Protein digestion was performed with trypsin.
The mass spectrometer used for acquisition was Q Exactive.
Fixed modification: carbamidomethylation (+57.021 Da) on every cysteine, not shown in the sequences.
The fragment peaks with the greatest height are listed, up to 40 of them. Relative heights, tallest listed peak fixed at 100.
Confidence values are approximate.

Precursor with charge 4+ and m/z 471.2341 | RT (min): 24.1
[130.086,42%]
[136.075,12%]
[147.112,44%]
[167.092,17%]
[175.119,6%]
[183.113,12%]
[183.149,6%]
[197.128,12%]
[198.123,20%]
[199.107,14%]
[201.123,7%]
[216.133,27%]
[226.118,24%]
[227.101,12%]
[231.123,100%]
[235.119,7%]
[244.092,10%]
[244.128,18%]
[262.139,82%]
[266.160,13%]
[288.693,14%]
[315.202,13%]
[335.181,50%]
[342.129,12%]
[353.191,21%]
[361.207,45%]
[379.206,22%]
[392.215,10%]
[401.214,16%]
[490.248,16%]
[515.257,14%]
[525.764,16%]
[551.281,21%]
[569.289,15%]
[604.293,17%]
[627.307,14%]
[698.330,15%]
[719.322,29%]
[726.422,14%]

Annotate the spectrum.
147.112	y1+ +K
262.139	y2+ +D
361.207	y3+ +V
490.248	y4+ +E
604.293	y5+ +N
719.322	y6+ +D
216.133	b2+ +SK
353.191	b3+ +H
525.764	b9++
130.086	y1-NH3+
244.128	y2-H2O+
198.123	b2-H2O+
199.107	b2-NH3+
335.181	b3-H2O+
227.101	PE internal
235.119	HP internal
244.092	NE internal
266.160	KH internal
342.129	PED internal
569.289	PEDKV internal
698.330	PEDKVE internal

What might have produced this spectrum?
{"SKHPEDKVEIDNEVDK": 0.99}

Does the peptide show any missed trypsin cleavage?
2, on the C-terminal side of K2 and K7.

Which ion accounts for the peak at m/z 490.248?
m/z 490.248 is identified as y4+, representing the last 4 residues (EVDK), charge 1+.

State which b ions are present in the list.
b2, b3 and b9.

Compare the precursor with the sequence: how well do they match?
From the calculated m/z, 471.2352, an error of -2.3 ppm follows.